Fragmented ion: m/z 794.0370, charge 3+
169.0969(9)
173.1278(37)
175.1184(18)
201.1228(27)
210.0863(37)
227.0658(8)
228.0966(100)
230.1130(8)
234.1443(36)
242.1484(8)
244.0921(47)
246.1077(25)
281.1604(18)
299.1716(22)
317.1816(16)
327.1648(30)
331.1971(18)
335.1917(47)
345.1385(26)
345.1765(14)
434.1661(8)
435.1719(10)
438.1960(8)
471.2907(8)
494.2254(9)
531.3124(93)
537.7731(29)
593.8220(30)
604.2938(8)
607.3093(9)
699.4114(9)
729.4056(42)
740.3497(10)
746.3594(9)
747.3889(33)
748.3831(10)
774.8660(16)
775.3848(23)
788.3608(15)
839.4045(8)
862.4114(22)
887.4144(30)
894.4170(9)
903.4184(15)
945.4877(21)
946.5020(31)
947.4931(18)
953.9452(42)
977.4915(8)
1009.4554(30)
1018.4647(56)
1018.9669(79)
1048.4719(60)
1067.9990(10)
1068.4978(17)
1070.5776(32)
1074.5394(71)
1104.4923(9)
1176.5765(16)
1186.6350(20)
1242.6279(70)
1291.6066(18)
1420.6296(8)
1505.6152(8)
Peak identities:
m/z 234.1443: y2 +SK
m/z 335.1917: y3 +T
m/z 531.3124: y5 +PV
m/z 747.3889: y7 +SE
m/z 862.4114: y8 +D
m/z 1048.4719: y10 +GE
m/z 1176.5765: y11 +K
m/z 1291.6066: y12 +D
m/z 1420.6296: y13 +E
m/z 774.8660: y14++ +K
m/z 903.4184: y16++ +EQ
m/z 953.9452: y17++ +T
m/z 1018.4647: y18++ +E
m/z 1067.9990: y19++ +V
m/z 246.1077: b3 +GST
m/z 345.1765: b4 +V
m/z 317.1816: y3-H2O
m/z 894.4170: y16-H2O++
m/z 1009.4554: y18-H2O++
m/z 228.0966: b3-H2O
m/z 327.1648: b4-H2O
m/z 788.3608: precursor-NH3+++
m/z 173.1278: internal TV-CO
m/z 201.1228: internal TV
m/z 1018.9669: y18++ 13C
m/z 1068.4978: y19++ 13C
Putative peptide: GSTVETEQKEDKGEDSEPVTSK (0.99)
Molecular formula: C96H158N26O44; Theoretical neutral mass: 2379.0925 Da; Share of listed intensity explained: 53%; Bonds covered: 14 of 21; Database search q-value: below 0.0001; Organism: Macaca mulatta; Neutral mass: 2379.089 Da; Order not fixed by the main ion series: G1-T3, E7-Q8, G13-E14, S16-E17, P18-V19, S21-K22

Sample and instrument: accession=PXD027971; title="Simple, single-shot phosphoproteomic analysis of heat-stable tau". Organisms in this study: Macaca mulatta and Rattus norvegicus. Sample conditions: material: dorsolateral prefrontal cortex; time: 25.3 years of age; age group: aged; extract: heat-stable fraction, total lysate (unenriched). Proteins were subjected to digestion with trypsin. Instrument | Q Exactive.